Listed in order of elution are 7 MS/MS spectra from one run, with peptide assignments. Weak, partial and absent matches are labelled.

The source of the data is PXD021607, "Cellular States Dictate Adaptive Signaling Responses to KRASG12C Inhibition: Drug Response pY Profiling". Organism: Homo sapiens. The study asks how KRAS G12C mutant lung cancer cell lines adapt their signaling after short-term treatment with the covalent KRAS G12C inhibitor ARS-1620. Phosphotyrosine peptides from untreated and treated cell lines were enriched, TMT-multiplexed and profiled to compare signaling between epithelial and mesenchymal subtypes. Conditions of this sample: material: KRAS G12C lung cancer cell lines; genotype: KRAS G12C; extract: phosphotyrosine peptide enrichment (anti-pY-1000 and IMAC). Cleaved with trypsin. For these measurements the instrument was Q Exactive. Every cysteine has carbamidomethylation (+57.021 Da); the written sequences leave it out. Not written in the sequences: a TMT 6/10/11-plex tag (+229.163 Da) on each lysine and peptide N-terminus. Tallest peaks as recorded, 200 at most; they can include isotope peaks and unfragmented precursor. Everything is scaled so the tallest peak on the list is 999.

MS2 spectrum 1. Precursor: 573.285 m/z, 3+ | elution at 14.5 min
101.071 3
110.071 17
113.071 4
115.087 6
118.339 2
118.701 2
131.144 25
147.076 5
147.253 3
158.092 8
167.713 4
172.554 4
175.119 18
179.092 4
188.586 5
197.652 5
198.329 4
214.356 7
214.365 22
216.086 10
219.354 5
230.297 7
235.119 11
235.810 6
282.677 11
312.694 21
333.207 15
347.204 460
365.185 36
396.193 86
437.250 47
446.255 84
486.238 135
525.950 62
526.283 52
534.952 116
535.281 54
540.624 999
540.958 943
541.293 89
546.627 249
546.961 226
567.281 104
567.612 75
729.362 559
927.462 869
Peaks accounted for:
- y_1+, 175.119
- y_6+, 729.362
- y_6++, 365.185
- y_8+, 927.462
- b_3++, 312.694
- b_4++, 396.193
- y_1-NH3+, 158.092
- y_4-H2O+, 486.238
- b_4-H3PO4++, 347.204
- b_6-H3PO4++, 446.255
- parent-H3PO4+++, 540.624
- parent-H2O+++, 567.281
- Q immonium, 101.071
- H immonium, 110.071
- reporter, 131.144
- parent-H3PO4+++ isotope, 540.958
- parent-H3PO4+++ 2nd isotope, 541.293
- parent-H2O+++ isotope, 567.612
Ranking:
#1 TRHS[Phospho]PTPQQSNR	85%
#2 T[Phospho]RHSPTPQQSNR	5%
Same sequence; the site is what is uncertain.

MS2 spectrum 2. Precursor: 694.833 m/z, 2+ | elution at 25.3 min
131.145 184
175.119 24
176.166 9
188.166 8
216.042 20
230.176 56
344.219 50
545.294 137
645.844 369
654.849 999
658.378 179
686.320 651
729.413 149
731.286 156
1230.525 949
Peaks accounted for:
- y_1+, 175.119
- y_5+, 731.286
- b_1+, 344.219
- b_3+, 545.294
- b_4+, 658.378
- b_5+, 729.413
- parent-H3PO4++, 645.844
- parent-NH3++, 686.320
- Y(ph) immonium, 216.042
- reporter, 131.145
Ranking:
#1 NSNIAQNY[Phospho]R	99%

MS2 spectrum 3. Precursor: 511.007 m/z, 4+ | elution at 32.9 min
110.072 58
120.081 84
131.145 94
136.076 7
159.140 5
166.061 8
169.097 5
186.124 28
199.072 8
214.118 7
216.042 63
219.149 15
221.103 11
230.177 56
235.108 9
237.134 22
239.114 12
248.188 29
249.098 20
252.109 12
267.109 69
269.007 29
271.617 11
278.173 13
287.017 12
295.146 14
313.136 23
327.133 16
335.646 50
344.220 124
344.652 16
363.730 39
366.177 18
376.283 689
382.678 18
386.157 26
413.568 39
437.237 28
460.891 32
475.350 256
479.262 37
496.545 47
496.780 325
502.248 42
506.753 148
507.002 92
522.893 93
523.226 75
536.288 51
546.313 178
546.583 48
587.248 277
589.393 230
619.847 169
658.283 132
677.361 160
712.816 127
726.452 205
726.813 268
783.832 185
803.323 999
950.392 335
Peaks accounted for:
- y_1+, 376.283
- y_2+, 475.350
- y_3+, 589.393
- y_4+, 726.452
- y_4++, 363.730
- y_6++, 496.780
- y_7++, 546.313
- y_8++, 619.847
- y_8+++, 413.568
- y_9++, 677.361
- b_1+, 344.220
- b_2+, 587.248
- b_4+, 803.323
- b_5+, 950.392
- b_8++, 658.283
- b_9++, 726.813
- b_10++, 783.832
- b_10+++, 522.893
- parent-NH3++++, 506.753
- internal NV-CO, 186.124
- internal NV, 214.118
- internal VH, 237.134
- internal HE-CO, 239.114
- internal HE-H2O, 249.098
- internal HN, 252.109
- internal HE, 267.109
- internal VHE, 366.177
- H immonium, 110.072
- F immonium, 120.081
- Y immonium, 136.076
- Y(ph) immonium, 216.042
- reporter, 131.145
- parent-NH3++++ isotope, 507.002
- b_10+++ isotope, 523.226
Ranking:
#1 NY[Phospho]TDFVHEHNVK	99%

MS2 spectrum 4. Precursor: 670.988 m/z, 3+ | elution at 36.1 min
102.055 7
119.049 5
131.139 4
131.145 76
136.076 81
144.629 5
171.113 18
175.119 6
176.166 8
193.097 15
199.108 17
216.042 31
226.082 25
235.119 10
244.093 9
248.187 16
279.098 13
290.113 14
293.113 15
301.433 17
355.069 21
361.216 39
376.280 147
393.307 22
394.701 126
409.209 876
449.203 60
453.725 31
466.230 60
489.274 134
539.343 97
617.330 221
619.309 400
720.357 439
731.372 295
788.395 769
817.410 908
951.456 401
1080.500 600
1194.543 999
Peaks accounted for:
- y_1+, 376.280
- y_2+, 619.309
- y_3+, 720.357
- y_4+, 817.410
- y_4++, 409.209
- y_5++, 466.230
- b_1+, 361.216
- b_2+, 489.274
- b_3+, 617.330
- b_4+, 731.372
- b_5+, 788.395
- b_6+, 951.456
- b_7+, 1080.500
- b_8+, 1194.543
- internal PT-CO, 171.113
- internal PT, 199.108
- internal EN-H2O, 226.082
- internal EN, 244.093
- internal YE, 293.113
- E immonium, 102.055
- Y immonium, 136.076
- Y(ph) immonium, 216.042
- reporter, 131.139
- reporter, 131.145
Ranking:
#1 MQQNGYENPTY[Phospho]K	99%

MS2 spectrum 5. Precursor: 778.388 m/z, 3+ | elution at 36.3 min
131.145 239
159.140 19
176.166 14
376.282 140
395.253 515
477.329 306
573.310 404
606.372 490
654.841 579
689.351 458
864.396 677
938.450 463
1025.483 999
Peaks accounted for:
- y_1+, 376.282
- y_2+, 477.329
- y_3+, 606.372
- y_6+, 938.450
- y_7+, 1025.483
- b_3++, 395.253
- b_5++, 573.310
- b_6++, 654.841
- b_10++, 864.396
- b_7-H2O++, 689.351
- reporter, 131.145
Ranking:
#1 KSDY[Phospho]LYSCGDETK	95%

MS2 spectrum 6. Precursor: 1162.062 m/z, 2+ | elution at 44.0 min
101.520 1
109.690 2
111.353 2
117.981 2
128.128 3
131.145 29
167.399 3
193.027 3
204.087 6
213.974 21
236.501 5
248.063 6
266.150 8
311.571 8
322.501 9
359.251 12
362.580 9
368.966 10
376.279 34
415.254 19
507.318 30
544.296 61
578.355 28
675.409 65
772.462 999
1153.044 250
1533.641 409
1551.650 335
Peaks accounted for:
- y_1+, 376.279
- y_2+, 507.318
- y_3+, 578.355
- y_4+, 675.409
- y_5+, 772.462
- b_2+, 415.254
- b_3+, 544.296
- b_11+, 1551.650
- y_1-NH3+, 359.251
- b_11-H2O+, 1533.641
- internal PPA, 266.150
- reporter, 128.128
- reporter, 131.145
Ranking:
#1 GQESEY[Phospho]GNITYPPAMK	50%
#2 GQESEYGNITY[Phospho]PPAMK	40%
Same sequence; the site is what is uncertain.

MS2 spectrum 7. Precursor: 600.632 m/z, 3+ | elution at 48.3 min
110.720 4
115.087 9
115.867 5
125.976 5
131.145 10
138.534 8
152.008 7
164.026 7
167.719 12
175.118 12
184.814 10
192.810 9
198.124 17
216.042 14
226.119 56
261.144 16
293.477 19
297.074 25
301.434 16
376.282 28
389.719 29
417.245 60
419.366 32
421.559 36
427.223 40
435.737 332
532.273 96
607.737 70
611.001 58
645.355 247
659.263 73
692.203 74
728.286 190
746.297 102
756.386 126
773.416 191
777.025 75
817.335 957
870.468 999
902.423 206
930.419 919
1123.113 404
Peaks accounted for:
- y_1+, 175.118
- y_3+, 417.245
- y_4+, 532.273
- y_5+, 645.355
- y_6+, 773.416
- y_7+, 870.468
- y_7++, 435.737
- b_3+, 659.263
- b_4+, 746.297
- b_5+, 817.335
- b_6+, 930.419
- y_6-NH3+, 756.386
- y_7-NH3++, 427.223
- b_4-H2O+, 728.286
- a_6+, 902.423
- internal PQ-CO, 198.124
- internal PQ, 226.119
- Y(ph) immonium, 216.042
- reporter, 131.145
Ranking:
#1 EGY[Phospho]SALPQLDIER	99%